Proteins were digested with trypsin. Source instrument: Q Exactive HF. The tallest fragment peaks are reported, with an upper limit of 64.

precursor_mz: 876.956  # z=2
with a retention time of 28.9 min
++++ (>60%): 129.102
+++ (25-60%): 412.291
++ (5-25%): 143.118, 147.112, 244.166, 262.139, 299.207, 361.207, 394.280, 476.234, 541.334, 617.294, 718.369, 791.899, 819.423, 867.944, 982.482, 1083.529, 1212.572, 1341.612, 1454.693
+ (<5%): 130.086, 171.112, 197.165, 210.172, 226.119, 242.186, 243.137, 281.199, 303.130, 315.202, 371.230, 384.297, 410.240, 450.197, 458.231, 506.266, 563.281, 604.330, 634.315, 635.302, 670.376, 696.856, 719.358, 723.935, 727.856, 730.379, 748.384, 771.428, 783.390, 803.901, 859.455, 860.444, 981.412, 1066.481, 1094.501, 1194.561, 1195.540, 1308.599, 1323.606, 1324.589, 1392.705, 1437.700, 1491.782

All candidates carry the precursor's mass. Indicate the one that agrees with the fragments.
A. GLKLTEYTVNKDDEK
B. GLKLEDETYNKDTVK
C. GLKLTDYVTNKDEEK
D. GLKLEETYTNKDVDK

Option D. Matched fragment ions of the b and y series: 10 for A, 11 for B, 10 for C and 24 for D.

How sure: very high
Fragment annotation: 147.112 (y1) | 262.139 (y2) | 361.207 (y3) | 476.234 (y4) | 604.330 (y5) | 718.369 (y6) | 819.423 (y7) | 982.482 (y8) | 1083.529 (y9) | 1212.572 (y10) | 1341.612 (y11) | 1454.693 (y12) | 727.856 (y12^2) | 791.899 (y13^2) | 171.112 (b2) | 299.207 (b3) | 412.291 (b4) | 541.334 (b5) | 670.376 (b6) | 771.428 (b7) | 1392.705 (b12) | 696.856 (b12^2) | 1491.782 (b13) | 803.901 (b14^2) | 129.102 (y1-H2O) | 130.086 (y1-NH3) | 1194.561 (y10-H2O) | 1195.540 (y10-NH3) | 1323.606 (y11-H2O) | 1324.589 (y11-NH3) | 783.390 (y13-NH3^2) | 281.199 (b3-H2O) | 394.280 (b4-H2O) | 143.118 (a2) | 384.297 (a4) | 867.944 (precursor-H2O^2) | 242.186 (LK internal) | 371.230 (KLE internal)